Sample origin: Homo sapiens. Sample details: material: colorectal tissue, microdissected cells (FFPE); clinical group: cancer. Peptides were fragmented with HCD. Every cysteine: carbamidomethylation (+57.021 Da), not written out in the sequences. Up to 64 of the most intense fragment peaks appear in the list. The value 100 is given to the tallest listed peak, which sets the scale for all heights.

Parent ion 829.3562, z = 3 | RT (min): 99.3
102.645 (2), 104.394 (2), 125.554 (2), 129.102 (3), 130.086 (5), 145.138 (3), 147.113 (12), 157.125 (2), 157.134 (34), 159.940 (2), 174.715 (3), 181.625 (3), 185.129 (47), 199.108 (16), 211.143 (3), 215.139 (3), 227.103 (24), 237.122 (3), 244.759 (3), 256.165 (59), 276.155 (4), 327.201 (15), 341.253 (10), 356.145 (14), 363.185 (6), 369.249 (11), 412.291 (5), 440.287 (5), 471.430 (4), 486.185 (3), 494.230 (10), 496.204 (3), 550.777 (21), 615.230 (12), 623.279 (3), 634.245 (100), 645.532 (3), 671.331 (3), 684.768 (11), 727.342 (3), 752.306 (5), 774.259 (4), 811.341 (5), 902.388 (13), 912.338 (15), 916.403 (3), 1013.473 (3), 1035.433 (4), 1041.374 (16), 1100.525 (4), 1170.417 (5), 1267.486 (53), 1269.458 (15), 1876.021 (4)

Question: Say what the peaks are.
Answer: 147.113 y1 +K | 276.155 y2 +E | 363.185 y3 +S | 494.230 y4 +M | 623.279 y5 +E | 752.306 y6 +E | 912.338 y7 +C | 1041.374 y8 +E | 1170.417 y9 +E | 1267.486 y10 +P | 634.245 y10++ | 684.768 y11++ +T | 185.129 b2 +AL | 256.165 b3 +A | 369.249 b4 +L | 440.287 b5 +A | 129.102 y1-H2O | 130.086 y1-NH3 | 1013.473 b11-H2O | 1100.525 b12-H2O | 157.134 a2 | 341.253 a4 | 412.291 a5 | 199.108 int. TP | 227.103 int. PE | 356.145 int. PEE | 774.259 int. PEECEE

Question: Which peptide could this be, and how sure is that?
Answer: ALALASSENSSSTPEECEEMSEK (confidence 99%)

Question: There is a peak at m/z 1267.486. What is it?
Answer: m/z: 1267.486 | Ion: y10 | Description: the last 10 residues (PEECEEMSEK), charge 1+

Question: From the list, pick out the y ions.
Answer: y1, y2, y3, y4, y5, y6, y7, y8, y9, y10 and y11.

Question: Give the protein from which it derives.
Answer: Nucleolar protein 56 (NOP56, O00567), residues 456 to 478.